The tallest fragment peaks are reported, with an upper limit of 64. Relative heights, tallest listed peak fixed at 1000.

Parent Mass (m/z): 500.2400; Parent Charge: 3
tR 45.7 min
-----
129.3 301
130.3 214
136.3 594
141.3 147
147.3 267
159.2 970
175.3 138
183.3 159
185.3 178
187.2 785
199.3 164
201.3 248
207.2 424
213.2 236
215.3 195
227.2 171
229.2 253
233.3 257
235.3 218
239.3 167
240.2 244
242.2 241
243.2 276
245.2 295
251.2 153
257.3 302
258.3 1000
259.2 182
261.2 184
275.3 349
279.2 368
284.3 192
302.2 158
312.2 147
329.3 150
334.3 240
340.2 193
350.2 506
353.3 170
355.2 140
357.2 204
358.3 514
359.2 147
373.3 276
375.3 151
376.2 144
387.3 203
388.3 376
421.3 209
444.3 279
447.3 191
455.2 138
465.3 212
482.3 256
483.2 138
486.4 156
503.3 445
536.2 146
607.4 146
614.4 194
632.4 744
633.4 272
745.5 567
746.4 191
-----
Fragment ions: 258.3 = b3; 159.2 = a2; 187.2 = b2; 632.4 = y5; 136.3 = Imm-Y; 745.5 = y6; 503.3 = y4; 388.3 = y3; 275.3 = y2; 257.3 = y2-H2O; 373.3 = y6++; 633.4 = y5 isotope; 147.3 = y1; 482.3 = y8++; 421.3 = b4; 614.4 = y5-H2O; 746.4 = y6 isotope; 486.4 = y4-NH3; 607.4 = b6; 536.2 = b5
Sequence: DAAYDAFLEDLQK, probability 0.99
Modifications: none; Chemical formula: C67H99N15O24; Explained intensity: 46%; Cleavages seen: 11 of 12; Protein: Cofilin/actin-depolymerizing factor homolog (725718, A0A7M7H478); Taxon: Apis mellifera; Measured neutral mass: 1497.698 Da; Order not fixed by the main ion series: D1-A2

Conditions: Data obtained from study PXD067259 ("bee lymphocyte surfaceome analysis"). The sample was taken from Apis mellifera. The sample: material: hemocytes; extract: cell-surface tryptic shaving peptides. Digestion of the proteins employed trypsin. The instrument in this experiment was Orbitrap Exploris 240; ions were fragmented by HCD. Fragments were measured at unit resolution, so match them within 0.5 m/z.